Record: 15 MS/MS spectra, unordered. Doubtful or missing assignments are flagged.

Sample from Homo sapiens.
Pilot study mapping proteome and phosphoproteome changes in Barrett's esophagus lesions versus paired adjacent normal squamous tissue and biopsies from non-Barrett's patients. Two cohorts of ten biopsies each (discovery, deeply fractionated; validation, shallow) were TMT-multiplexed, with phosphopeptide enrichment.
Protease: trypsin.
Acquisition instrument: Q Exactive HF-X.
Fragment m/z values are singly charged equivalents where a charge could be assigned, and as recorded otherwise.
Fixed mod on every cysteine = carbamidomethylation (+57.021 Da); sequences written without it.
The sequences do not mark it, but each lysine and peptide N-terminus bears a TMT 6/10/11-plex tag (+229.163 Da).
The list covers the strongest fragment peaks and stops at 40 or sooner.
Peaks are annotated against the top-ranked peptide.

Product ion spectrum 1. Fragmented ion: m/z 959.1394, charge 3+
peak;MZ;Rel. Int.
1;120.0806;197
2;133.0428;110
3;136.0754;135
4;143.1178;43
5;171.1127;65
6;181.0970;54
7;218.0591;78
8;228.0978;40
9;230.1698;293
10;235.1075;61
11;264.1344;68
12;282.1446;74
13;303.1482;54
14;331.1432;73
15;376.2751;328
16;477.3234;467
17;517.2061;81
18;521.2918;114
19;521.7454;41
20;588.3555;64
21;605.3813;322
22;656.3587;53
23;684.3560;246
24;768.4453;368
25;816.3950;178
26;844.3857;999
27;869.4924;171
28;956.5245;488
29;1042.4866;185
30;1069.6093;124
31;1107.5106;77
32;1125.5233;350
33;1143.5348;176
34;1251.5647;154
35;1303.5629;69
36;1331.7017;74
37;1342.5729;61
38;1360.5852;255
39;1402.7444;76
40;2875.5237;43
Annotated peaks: {"y1 +K": 376.2751, "y2 +T": 477.3234, "y3 +Q": 605.3813, "y4 +Y": 768.4453, "y5 +T": 869.4924, "y6 +S": 956.5245, "y7 +L": 1069.6093, "y9 +DF": 1331.7017, "y10 +A": 1402.7444, "b3 +FGS": 521.2918, "b4 +Y": 684.3560, "b5 +C": 844.3857, "b7 +PT": 1042.4866, "b8 +T": 1143.5348, "b9 +C": 1303.5629, "b10 +G": 1360.5852, "y3-NH3": 588.3555, "b8-H2O": 1125.5233, "b10-H2O": 1342.5729, "a4": 656.3587, "a5": 816.3950, "internal GI-CO": 143.1178, "internal GI": 171.1127, "internal CG": 218.0591, "internal CGI": 331.1432, "internal PTTCG": 517.2061, "immonium F": 120.0806, "immonium C(cam)": 133.0428, "immonium Y": 136.0754, "intact tag": 230.1698}
Top candidate: FGSYCPTTCGIADFLSTYQTK (prob. 0.99)
Explained intensity: 90%
Residues whose order the peaks leave open: F1-S3, P6-T7, D13-F14

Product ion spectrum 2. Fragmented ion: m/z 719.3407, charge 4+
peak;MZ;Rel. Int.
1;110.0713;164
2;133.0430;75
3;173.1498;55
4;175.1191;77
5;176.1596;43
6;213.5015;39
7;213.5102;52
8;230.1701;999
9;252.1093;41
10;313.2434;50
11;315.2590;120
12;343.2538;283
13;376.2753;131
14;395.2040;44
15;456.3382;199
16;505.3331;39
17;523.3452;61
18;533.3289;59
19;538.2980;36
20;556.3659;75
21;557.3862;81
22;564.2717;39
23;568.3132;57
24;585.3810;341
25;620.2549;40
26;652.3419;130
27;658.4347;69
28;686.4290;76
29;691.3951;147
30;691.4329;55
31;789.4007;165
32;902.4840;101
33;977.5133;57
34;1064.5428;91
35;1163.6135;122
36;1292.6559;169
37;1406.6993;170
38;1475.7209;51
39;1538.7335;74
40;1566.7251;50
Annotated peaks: {"y1 +R": 175.1191, "y4 +LSY": 538.2980, "y5 +N": 652.3419, "y6 +H": 789.4007, "y6²⁺": 395.2040, "y7 +L": 902.4840, "b3 +CDD": 620.2549, "b4 +K": 977.5133, "b5 +S": 1064.5428, "b6 +V": 1163.6135, "b7 +E": 1292.6559, "b8 +N": 1406.6993, "b9 +C": 1566.7251, "a9": 1538.7335, "immonium H": 110.0713, "immonium C(cam)": 133.0430, "intact tag": 230.1701}
Top candidate: CDDKSVENCM[+15.9949]CVLHNLSYR (prob. 0.99)
Explained intensity: 54%
Residues whose order the peaks leave open: C1-D3, M10-V12, L16-Y18

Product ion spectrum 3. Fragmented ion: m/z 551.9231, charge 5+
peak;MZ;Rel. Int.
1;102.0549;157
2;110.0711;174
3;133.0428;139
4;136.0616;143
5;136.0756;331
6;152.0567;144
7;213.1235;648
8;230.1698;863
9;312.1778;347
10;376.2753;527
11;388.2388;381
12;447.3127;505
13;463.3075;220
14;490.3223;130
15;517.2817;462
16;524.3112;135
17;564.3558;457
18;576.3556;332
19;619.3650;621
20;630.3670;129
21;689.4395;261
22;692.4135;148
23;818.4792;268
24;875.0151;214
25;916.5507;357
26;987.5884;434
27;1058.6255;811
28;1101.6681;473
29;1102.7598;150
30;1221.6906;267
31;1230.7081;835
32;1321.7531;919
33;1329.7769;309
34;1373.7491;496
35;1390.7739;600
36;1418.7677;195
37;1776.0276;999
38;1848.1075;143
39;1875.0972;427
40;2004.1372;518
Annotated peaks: {"y1 +K": 376.2753, "y2 +A": 447.3127, "b4": 916.5507, "b5 +A": 987.5884, "b6 +A": 1058.6255, "b7 +Y": 1221.6906, "b9-CH4SO": 1418.7677, "b10-CH4SO": 1776.0276, "b11-CH4SO": 1875.0972, "b12-CH4SO": 2004.1372, "immonium E": 102.0549, "immonium Y": 136.0756, "intact tag": 230.1698}
Top candidate: KDVDAAYM[+15.9949]NKVELQAK (prob. 0.90)
Explained intensity: 41%
Residues whose order the peaks leave open: K1-D4, M8-Q14

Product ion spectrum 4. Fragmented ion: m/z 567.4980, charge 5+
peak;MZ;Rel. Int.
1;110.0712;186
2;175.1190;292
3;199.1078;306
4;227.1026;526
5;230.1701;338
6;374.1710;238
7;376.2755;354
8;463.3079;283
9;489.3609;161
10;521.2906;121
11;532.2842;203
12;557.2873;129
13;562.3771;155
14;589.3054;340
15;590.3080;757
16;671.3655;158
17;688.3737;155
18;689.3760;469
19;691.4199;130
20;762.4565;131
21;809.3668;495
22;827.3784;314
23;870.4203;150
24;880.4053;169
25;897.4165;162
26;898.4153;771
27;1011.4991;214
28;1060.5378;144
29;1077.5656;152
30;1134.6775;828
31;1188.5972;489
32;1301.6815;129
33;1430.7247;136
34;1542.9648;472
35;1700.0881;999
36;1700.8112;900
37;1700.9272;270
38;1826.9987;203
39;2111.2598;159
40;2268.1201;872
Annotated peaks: {"y1 +K": 376.2755, "y2 +L": 489.3609, "b7": 1060.5378, "b8 +Q": 1188.5972, "b9 +L": 1301.6815, "b10 +E": 1430.7247, "immonium H": 110.0712, "intact tag": 230.1701}
Top candidate: HLEHQEGQLEVPEEQM[+15.9949]GQLK (prob. 0.90)
Explained intensity: 14%
Residues whose order the peaks leave open: H1-G7, V11-Q18

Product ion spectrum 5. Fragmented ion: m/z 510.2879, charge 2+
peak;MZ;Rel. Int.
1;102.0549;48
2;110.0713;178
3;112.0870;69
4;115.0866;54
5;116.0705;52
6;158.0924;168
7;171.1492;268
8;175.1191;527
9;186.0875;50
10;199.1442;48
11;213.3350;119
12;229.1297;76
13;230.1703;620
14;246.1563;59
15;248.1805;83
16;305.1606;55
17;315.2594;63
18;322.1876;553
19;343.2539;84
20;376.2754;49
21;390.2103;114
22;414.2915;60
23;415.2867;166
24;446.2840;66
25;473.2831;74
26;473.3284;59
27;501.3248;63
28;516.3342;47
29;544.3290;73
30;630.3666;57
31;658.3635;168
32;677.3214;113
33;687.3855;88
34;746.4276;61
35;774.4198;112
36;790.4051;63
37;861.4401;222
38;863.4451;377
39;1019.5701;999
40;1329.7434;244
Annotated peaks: {"y1 +R": 175.1191, "y2 +A": 246.1563, "y4 +GS": 390.2103, "y7 +ASE": 677.3214, "b1 +L": 343.2539, "b2 +A": 414.2915, "b3 +S": 501.3248, "b4 +E": 630.3666, "b5 +G": 687.3855, "b6 +S": 774.4198, "y1-NH3": 158.0924, "y2-NH3": 229.1297, "a1": 315.2594, "a3": 473.3284, "a6": 746.4276, "precursor": 1019.5701, "immonium E": 102.0549, "immonium R-NH3": 112.0870, "intact tag": 230.1703}
Top candidate: LASEGSAR (prob. 0.99)
Explained intensity: 53%
Residues whose order the peaks leave open: none

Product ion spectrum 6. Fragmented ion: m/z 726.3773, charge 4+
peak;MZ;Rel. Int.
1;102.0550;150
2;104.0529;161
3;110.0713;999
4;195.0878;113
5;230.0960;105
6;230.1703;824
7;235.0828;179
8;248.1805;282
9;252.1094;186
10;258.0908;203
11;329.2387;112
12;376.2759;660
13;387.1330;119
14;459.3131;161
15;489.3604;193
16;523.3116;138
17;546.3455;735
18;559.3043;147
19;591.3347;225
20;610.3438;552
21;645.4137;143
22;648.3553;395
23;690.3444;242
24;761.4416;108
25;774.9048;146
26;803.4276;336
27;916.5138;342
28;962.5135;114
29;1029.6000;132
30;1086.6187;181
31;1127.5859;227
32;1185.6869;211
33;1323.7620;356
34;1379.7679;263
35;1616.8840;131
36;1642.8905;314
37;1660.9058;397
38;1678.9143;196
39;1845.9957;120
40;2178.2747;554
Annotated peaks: {"y1 +K": 376.2759, "y2 +M[+15.9949]": 523.3116, "y3 +S": 610.3438, "b4": 559.3043, "b5 +M": 690.3444, "b6 +L": 803.4276, "b7 +L": 916.5138, "b8 +I": 1029.6000, "b9 +G": 1086.6187, "b10 +V": 1185.6869, "b12 +HG": 1379.7679, "b15 +PTT": 1678.9143, "y2-CH4SO": 459.3131, "y3-CH4SO": 546.3455, "y4-CH4SO": 645.4137, "b15-H2O": 1660.9058, "internal HG": 195.0878, "internal PC-CO": 230.0960, "internal PC": 258.0908, "internal PCE": 387.1330, "immonium E": 102.0550, "immonium M": 104.0529, "immonium H": 110.0713, "intact tag": 230.1703}
Top candidate: AGSNMLLIGVHGPTTPCEEVSM[+15.9949]K (prob. 0.99)
Explained intensity: 67%
Residues whose order the peaks leave open: A1-N4, H11-G12, P13-T15, P16-V20

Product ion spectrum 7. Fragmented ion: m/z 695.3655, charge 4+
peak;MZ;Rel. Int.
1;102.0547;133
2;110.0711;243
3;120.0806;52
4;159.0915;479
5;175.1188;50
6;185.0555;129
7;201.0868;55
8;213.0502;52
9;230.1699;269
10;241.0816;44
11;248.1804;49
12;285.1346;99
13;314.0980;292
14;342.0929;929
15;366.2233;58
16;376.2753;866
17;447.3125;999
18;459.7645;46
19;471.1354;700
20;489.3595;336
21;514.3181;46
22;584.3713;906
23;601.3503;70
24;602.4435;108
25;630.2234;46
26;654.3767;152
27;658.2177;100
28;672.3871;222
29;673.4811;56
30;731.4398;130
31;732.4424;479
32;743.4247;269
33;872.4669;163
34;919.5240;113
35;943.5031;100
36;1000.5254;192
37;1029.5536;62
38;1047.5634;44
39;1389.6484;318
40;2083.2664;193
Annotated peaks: {"y1 +K": 376.2753, "y2 +L": 489.3595, "y3 +L": 602.4435, "y4 +A": 673.4811, "b4": 514.3181, "b5 +S": 601.3503, "b6 +A": 672.3871, "b7 +A": 743.4247, "b8 +E": 872.4669, "b9 +A": 943.5031, "b10 +G": 1000.5254, "b6-H2O": 654.3767, "immonium E": 102.0547, "intact tag": 230.1699}
Top candidate: AAAASAAEAGIATTGTEDSDDALLK (prob. 0.90)
Explained intensity: 31%
Residues whose order the peaks leave open: A1-A4, I11-D21

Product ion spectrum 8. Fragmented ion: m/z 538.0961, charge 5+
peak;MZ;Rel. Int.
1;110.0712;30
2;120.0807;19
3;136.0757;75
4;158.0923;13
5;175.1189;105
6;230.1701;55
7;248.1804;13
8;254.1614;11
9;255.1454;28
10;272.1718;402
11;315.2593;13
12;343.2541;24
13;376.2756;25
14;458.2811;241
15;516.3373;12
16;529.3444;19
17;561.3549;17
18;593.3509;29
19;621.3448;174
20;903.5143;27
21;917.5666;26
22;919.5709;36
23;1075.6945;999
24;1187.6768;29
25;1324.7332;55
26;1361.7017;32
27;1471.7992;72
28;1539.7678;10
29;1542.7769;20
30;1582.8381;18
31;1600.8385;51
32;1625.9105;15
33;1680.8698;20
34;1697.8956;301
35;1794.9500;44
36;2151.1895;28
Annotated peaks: {"y1 +R": 175.1189, "y2 +P": 272.1718, "b1 +I": 343.2541, "b2 +D": 458.2811, "b3 +Y": 621.3448, "y1-NH3": 158.0923, "y2-H2O": 254.1614, "y2-NH3": 255.1454, "a1": 315.2593, "a3": 593.3509, "internal PGYLKD": 903.5143, "immonium H": 110.0712, "immonium F": 120.0807, "immonium Y": 136.0757, "intact tag": 230.1701}
Top candidate: IDYPPEFHQRPGYLKDPR (prob. 0.90)
Explained intensity: 40%
Residues whose order the peaks leave open: P4-D16

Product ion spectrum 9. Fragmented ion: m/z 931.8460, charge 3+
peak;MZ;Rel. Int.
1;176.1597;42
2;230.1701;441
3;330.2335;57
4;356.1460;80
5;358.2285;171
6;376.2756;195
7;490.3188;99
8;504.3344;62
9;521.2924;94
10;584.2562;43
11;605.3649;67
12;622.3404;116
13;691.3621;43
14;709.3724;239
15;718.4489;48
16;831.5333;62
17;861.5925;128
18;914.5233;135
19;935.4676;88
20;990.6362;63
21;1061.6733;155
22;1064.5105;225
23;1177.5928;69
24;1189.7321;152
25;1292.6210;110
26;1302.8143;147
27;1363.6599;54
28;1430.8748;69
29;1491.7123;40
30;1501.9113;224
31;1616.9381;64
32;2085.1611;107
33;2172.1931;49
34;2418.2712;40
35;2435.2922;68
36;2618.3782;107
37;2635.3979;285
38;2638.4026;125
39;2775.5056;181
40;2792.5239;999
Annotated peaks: {"y1 +K": 376.2756, "y2 +Q": 504.3344, "y3 +K": 861.5925, "y4 +E": 990.6362, "y5 +A": 1061.6733, "y6 +Q": 1189.7321, "y7 +L": 1302.8143, "y8 +Q": 1430.8748, "y9 +A": 1501.9113, "y10 +D": 1616.9381, "y14": 2085.1611, "y15 +S": 2172.1931, "b1 +Q": 358.2285, "b2 +Y": 521.2924, "b3 +T": 622.3404, "b4 +S": 709.3724, "b6 +PE": 935.4676, "b7 +E": 1064.5105, "b8 +I": 1177.5928, "b9 +D": 1292.6210, "b10 +A": 1363.6599, "b11 +Q": 1491.7123, "b17": 2418.2712, "b4-H2O": 691.3621, "a1": 330.2335, "internal PEE": 356.1460, "internal PEEID": 584.2562, "intact tag": 230.1701}
Top candidate: QYTSPEEIDAQLQAEKQK (prob. 0.99)
Explained intensity: 60%
Residues whose order the peaks leave open: P5-E6

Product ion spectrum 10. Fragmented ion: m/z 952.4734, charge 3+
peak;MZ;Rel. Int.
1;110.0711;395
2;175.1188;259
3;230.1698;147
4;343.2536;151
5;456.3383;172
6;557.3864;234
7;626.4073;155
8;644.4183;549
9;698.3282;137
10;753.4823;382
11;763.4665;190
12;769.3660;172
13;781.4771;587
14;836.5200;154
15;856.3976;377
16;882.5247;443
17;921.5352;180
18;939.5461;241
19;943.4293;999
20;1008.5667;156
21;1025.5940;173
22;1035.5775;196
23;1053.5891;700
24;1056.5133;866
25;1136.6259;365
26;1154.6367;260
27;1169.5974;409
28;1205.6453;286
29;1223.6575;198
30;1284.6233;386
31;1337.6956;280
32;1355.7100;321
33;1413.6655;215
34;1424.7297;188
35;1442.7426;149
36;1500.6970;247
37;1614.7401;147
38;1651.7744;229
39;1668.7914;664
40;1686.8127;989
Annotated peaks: {"y1 +R": 175.1188, "y5": 698.3282, "y6 +A": 769.3660, "y7 +S": 856.3976, "y8 +S": 943.4293, "y9 +L": 1056.5133, "y10 +I": 1169.5974, "y11 +D": 1284.6233, "y12 +E": 1413.6655, "y13 +S": 1500.6970, "y14 +N": 1614.7401, "b1 +L": 343.2536, "b2 +L": 456.3383, "b3 +T": 557.3864, "b4 +S": 644.4183, "b5 +H": 781.4771, "b6 +T": 882.5247, "b7 +G": 939.5461, "b8 +N": 1053.5891, "b9 +T": 1154.6367, "b11 +SN": 1355.7100, "b12 +S": 1442.7426, "b14 +ED": 1686.8127, "b4-H2O": 626.4073, "b5-H2O": 763.4665, "b7-H2O": 921.5352, "b8-H2O": 1035.5775, "b9-H2O": 1136.6259, "b10-H2O": 1223.6575, "b11-H2O": 1337.6956, "b12-H2O": 1424.7297, "b14-H2O": 1668.7914, "a5": 753.4823, "a8": 1025.5940, "immonium H": 110.0711, "intact tag": 230.1698}
Top candidate: LLTSHTGNTSNSEDILSSACYTVR (prob. 0.99)
Explained intensity: 94%
Residues whose order the peaks leave open: C20-V23

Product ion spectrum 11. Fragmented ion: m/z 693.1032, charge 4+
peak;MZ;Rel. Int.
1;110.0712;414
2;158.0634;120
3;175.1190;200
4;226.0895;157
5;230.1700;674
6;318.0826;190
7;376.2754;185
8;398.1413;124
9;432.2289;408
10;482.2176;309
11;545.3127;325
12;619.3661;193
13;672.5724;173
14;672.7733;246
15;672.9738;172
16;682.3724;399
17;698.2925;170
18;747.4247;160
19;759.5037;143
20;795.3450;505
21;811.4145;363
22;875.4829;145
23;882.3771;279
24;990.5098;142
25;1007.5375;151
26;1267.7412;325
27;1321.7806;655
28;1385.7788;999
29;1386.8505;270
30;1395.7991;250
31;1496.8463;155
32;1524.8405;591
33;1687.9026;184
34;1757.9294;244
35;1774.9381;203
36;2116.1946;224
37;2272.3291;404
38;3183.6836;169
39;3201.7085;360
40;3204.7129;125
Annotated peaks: {"y1 +R": 175.1190, "y3 +FC": 482.2176, "y5 +TD": 698.2925, "y6 +P": 795.3450, "y7 +S": 882.3771, "b2 +SD": 432.2289, "b3 +L": 545.3127, "b4 +H": 682.3724, "b5 +E": 811.4145, "b7 +VK": 1267.7412, "b8 +Q": 1395.7991, "b9 +E": 1524.8405, "b10 +Y": 1687.9026, "b11 +S": 1774.9381, "a9": 1496.8463, "immonium H": 110.0712, "intact tag": 230.1700}
Top candidate: SDLHEVKQEYSISPTDFCR (prob. 0.99)
Explained intensity: 50%
Residues whose order the peaks leave open: S1-D2, V6-K7, T15-D16, F17-C18

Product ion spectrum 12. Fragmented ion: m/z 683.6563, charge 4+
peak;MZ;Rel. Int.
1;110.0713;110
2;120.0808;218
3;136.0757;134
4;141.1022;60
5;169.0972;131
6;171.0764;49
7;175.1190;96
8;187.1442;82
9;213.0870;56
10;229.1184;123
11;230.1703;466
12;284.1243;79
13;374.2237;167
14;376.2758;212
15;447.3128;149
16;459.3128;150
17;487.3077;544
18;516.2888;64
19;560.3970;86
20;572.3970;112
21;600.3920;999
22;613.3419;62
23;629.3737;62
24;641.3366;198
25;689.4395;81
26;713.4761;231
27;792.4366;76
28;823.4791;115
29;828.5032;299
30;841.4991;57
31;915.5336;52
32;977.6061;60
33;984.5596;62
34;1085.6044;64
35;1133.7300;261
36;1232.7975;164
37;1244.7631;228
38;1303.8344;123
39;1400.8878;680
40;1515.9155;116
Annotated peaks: {"y1 +K": 376.2758, "y2 +A": 447.3128, "y3 +L": 560.3970, "y4 +E": 689.4395, "y6 +SK": 1133.7300, "y7 +V": 1232.7975, "y8 +A": 1303.8344, "y9 +P": 1400.8878, "y10 +D": 1515.9155, "b2 +GS": 374.2237, "b3 +L": 487.3077, "b4 +L": 600.3920, "b5 +I": 713.4761, "b6 +D": 828.5032, "b7 +S": 915.5336, "b8-H2O": 984.5596, "b9-H2O": 1085.6044, "a3": 459.3128, "a4": 572.3970, "internal PA-CO": 141.1022, "internal PA": 169.0972, "internal DP": 213.0870, "internal ID": 229.1184, "internal DPA": 284.1243, "internal PAVSKE": 841.4991, "intact tag": 230.1703}
Top candidate: GSLLIDSSTIDPAVSKELAK (prob. 0.99)
Explained intensity: 78%
Residues whose order the peaks leave open: G1-S2, S8-I10, S15-K16

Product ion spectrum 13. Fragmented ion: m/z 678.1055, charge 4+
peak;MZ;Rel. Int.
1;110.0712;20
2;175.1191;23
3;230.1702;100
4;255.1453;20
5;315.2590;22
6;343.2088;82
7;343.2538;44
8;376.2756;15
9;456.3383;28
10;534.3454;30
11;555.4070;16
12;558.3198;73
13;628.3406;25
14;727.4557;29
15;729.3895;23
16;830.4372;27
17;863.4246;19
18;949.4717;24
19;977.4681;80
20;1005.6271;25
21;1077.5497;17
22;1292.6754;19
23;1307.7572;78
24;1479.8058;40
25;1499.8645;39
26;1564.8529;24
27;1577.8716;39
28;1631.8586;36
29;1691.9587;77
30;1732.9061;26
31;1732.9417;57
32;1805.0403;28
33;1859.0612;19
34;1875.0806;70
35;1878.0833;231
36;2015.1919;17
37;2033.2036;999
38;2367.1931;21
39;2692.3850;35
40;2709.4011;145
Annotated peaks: {"y1 +R": 175.1191, "y3 +AP": 343.2088, "y6 +GLD": 628.3406, "y7 +T": 729.3895, "y8 +T": 830.4372, "y12": 1564.8529, "y14 +PA": 1732.9417, "b3 +RGD": 558.3198, "b6 +MSS": 863.4246, "b7 +N": 977.4681, "b11": 1631.8586, "b12 +T": 1732.9061, "b18": 2367.1931, "y2-NH3": 255.1453, "a7": 949.4717, "precursor": 2709.4011, "intact tag": 230.1702}
Top candidate: RGDMSSNPAKETFTTGLDAPR (prob. 0.99)
Explained intensity: 29%
Residues whose order the peaks leave open: R1-D3, M4-S6, P8-A9, K10-E11, G16-D18, A19-P20

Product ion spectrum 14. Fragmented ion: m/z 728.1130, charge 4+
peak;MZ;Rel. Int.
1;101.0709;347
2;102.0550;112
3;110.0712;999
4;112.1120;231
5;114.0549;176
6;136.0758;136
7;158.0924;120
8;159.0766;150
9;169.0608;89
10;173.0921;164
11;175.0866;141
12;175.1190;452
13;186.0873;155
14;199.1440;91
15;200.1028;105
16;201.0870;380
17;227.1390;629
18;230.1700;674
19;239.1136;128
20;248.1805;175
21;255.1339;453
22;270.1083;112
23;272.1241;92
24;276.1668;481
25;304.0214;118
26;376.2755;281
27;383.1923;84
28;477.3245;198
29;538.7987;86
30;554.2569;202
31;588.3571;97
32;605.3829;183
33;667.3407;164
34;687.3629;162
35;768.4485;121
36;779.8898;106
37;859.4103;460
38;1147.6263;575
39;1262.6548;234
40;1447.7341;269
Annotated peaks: {"y1 +R": 175.1190, "y2 +T": 276.1668, "b4": 687.3629, "b6 +GD": 859.4103, "y1-NH3": 158.0924, "immonium Q": 101.0709, "immonium E": 102.0550, "intact tag": 230.1700}
Top candidate: GREDGDAPVTKDETTCISQDTR (prob. 0.60)

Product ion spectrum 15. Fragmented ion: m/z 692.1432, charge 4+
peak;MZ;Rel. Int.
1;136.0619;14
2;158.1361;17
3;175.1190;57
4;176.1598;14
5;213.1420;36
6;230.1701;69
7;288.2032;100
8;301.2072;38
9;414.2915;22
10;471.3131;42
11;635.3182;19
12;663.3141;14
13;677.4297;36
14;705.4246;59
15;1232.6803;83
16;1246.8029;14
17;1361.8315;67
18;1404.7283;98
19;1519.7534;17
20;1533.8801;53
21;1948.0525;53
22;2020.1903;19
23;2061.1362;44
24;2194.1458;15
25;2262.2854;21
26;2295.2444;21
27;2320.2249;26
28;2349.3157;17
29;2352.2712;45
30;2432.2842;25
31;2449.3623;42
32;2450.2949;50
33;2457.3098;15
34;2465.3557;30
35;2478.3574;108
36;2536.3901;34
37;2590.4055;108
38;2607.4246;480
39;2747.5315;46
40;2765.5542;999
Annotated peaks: {"y1 +R": 175.1190, "y2 +L": 288.2032, "y8": 1232.6803, "y10 +GD": 1404.7283, "y11 +D": 1519.7534, "y13 +AK": 1948.0525, "y14 +L": 2061.1362, "y16 +PH": 2295.2444, "y17 +G": 2352.2712, "y18 +I": 2465.3557, "b1 +A": 301.2072, "b2 +I": 414.2915, "b3 +G": 471.3131, "b5 +PH": 705.4246, "b8 +LAK": 1246.8029, "b9 +D": 1361.8315, "b11 +GD": 1533.8801, "b13 +KE": 2020.1903, "b15 +QN": 2262.2854, "b16 +S": 2349.3157, "b17 +E": 2478.3574, "a5": 677.4297, "precursor": 2765.5542, "intact tag": 230.1701}
Top candidate: AIGPHLAKDGDKEQNSELR (prob. 0.99)
Explained intensity: 69%
Residues whose order the peaks leave open: P4-H5, A7-K8, G10-D11, K12-E13, Q14-N15